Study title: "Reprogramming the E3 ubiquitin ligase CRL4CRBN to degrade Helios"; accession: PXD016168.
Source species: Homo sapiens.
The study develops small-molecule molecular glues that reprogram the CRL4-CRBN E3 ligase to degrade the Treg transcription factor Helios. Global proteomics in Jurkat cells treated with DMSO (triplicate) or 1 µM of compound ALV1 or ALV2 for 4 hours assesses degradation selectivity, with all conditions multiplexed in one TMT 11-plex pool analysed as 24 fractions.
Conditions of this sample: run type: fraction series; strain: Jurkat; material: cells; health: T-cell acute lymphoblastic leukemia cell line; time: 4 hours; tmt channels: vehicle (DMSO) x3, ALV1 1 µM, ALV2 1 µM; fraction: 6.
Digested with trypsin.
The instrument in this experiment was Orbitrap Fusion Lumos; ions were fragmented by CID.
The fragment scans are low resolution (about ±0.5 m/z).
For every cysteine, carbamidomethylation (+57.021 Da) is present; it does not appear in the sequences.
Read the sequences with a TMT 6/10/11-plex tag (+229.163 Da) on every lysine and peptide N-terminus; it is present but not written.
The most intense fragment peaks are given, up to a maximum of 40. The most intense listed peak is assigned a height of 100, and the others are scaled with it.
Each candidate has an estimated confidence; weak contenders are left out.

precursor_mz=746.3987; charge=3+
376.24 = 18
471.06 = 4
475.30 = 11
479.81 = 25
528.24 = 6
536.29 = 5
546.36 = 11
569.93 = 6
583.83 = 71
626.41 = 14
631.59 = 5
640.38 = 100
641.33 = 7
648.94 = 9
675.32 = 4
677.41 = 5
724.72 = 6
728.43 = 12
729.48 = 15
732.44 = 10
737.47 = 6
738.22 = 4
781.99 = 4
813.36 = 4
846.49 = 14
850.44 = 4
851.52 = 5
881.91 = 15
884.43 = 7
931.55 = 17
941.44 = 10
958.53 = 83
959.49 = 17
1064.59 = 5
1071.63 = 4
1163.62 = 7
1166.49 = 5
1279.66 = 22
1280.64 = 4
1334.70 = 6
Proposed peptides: {"WHEMAGPQLPEGEAVK": "99%"}
PTMs: only the fixed ones; Chemical formula: C95[13C]8H159N23[15N]2O28S; Precursor error: +1.2 ppm; Share of listed intensity explained: 80%; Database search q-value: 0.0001; Species: Homo sapiens; Stretches of unproven order: W1-M4, P7-Q8, P10-E11
Explained peaks: 376.24 (y1+), 475.30 (y2+), 479.81 (y7++), 546.36 (y3+), 583.83 (b8++), 640.38 (b9++), 648.94 (y10++), 675.32 (y4+), 677.41 (y11++), 732.44 (y5+), 781.99 (b12++), 813.36 (b4+), 846.49 (b13++), 881.91 (b14++), 884.43 (b5+), 931.55 (b15++), 941.44 (b6+), 958.53 (y7+), 959.49 (y7+ 13C), 1071.63 (y8+), 1166.49 (b8+), 1279.66 (b9+), 1280.64 (b9+ 13C)